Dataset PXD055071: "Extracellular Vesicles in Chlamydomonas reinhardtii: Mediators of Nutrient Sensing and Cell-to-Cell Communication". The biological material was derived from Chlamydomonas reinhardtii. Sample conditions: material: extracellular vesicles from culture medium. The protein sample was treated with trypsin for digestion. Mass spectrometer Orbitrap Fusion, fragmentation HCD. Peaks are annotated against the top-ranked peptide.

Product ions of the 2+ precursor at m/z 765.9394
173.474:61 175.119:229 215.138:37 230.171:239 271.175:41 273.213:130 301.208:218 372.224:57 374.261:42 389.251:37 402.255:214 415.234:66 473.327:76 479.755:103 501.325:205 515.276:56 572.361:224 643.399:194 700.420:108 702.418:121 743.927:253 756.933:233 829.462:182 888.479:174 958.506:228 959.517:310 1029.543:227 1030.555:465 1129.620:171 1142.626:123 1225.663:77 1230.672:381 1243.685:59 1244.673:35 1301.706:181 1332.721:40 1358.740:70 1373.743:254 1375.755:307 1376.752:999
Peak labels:
mz,ion
175.12,y1 +R
389.25,y3 +TI
702.42,y6 +EAL
888.48,y8 +GE
959.52,y9 +A
1030.56,y10 +A
1129.62,y11 +V
1230.67,y12 +T
301.21,b1 +(tmt)-A
402.26,b2 +T
501.33,b3 +V
572.36,b4 +A
643.40,b5 +A
700.42,b6 +G
829.46,b7 +E
958.51,b8 +E
1029.54,b9 +A
1142.63,b10 +L
1243.69,b11 +T
271.18,y2-NH3
372.22,y3-NH3
1225.66,b11-H2O
273.21,a1
374.26,a2
473.33,a3
756.93,precursor-H2O++
215.14,LT internal
230.17,whole tag
Best hit: (tmt)-ATVAAGEEALTIR
Confidence in the match: 99%
Mods: a TMT 6/10/11-plex tag on the N-terminus | Molecular formula: C63[13C]4H116N17[15N]O22 | Precursor mass error: +1.7 ppm | Matched intensity: 66% | Backbone bonds with an ion: 12 of 12 | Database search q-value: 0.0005 | Neutral mass: 1529.864 Da | Stretches of unproven order: none